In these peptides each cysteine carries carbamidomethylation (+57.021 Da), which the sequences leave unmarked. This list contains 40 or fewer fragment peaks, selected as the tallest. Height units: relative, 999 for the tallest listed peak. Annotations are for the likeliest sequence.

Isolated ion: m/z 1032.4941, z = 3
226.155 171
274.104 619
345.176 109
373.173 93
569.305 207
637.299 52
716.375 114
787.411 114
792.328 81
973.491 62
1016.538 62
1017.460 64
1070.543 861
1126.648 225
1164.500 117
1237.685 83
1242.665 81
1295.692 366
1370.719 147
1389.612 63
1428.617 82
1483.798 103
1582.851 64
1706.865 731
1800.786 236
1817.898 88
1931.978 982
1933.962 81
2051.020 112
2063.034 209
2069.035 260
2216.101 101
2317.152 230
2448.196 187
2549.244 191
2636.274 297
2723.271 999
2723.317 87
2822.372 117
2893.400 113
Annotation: 226.16 -> int PK, 274.10 -> b3, 345.18 -> a4, 373.17 -> b4, 569.31 -> y5, 716.38 -> y6, 787.41 -> y7, 973.49 -> y8, 1070.54 -> y9, 1164.50 -> b11, 1295.69 -> y11, 1389.61 -> b13, 1706.87 -> y16, 1800.79 -> b18, 1817.90 -> y17-NH3, 1931.98 -> y18, 2051.02 -> y19-H2O, 2069.04 -> y19, 2216.10 -> y20, 2317.15 -> y21, 2448.20 -> y22, 2549.24 -> y23, 2636.27 -> y24, 2723.32 -> y25, 2822.37 -> y26, 2893.40 -> y27
Candidates, best first:
  SDAVSSTMTFHPQPAGGEPKPWAFPAPER	very strong, 99%
Molecular formula: C139H203N37O42S
Explained intensity: 74%
Observed mass: 3094.460 Da

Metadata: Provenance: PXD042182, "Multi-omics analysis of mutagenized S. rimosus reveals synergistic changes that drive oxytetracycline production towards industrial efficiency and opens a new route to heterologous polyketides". Biological source: Streptomyces rimosus subsp. rimosus. Recorded for this sample: material: cells. Protease: trypsin. Data acquired on Q Exactive HF. The software merged each recognised isotope cluster into one peak at charge 1.